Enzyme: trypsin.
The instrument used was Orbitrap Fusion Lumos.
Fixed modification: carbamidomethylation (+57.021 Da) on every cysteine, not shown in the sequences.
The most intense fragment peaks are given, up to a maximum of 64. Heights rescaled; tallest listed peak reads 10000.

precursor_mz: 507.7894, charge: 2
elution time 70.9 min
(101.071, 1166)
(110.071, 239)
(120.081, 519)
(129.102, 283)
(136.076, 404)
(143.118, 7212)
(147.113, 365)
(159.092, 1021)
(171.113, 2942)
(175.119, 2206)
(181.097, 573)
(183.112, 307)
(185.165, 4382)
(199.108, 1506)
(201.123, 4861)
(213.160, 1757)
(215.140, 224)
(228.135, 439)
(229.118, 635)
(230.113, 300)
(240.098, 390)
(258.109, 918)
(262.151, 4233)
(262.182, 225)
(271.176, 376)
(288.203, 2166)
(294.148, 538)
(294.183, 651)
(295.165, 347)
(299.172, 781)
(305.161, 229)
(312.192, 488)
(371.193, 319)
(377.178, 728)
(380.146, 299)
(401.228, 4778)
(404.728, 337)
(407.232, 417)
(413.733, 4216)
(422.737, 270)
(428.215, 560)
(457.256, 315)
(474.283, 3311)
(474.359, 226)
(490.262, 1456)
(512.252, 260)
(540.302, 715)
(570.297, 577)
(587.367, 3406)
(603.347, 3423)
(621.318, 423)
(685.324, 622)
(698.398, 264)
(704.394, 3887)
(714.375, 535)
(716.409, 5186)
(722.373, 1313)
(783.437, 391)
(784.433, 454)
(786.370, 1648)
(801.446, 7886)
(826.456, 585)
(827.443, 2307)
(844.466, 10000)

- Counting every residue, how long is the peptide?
  Number of residues: 8.

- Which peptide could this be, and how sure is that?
  AVQELWLR
Est. probability: 99%

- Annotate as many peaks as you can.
  * 175.119 = y(1)
* 288.203 = y(2)
* 474.283 = y(3)
* 587.367 = y(4)
* 716.409 = y(5)
* 844.466 = y(6)
* 422.737 = y(6)²⁺
* 171.113 = b(2)
* 299.172 = b(3)
* 428.215 = b(4)
* 457.256 = y(3)-NH3
* 698.398 = y(5)-H2O
* 826.456 = y(6)-H2O
* 827.443 = y(6)-NH3
* 413.733 = y(6)-H2O²⁺
* 143.118 = a(2)
* 271.176 = a(3)
* 228.135 = internal-VQ
* 230.113 = internal-QE-CO
* 240.098 = internal-QE-H2O
* 258.109 = internal-QE
* 371.193 = internal-QEL
* 101.071 = imm Q
* 159.092 = imm W
Probably co-isolated: VLPTLLDSR (2+, m/z 507.30): b(2) 213.160, y(2) 262.151, y(3) 377.178, y(4) 490.262, y(5) 603.347, y(6) 704.394, y(7) 801.446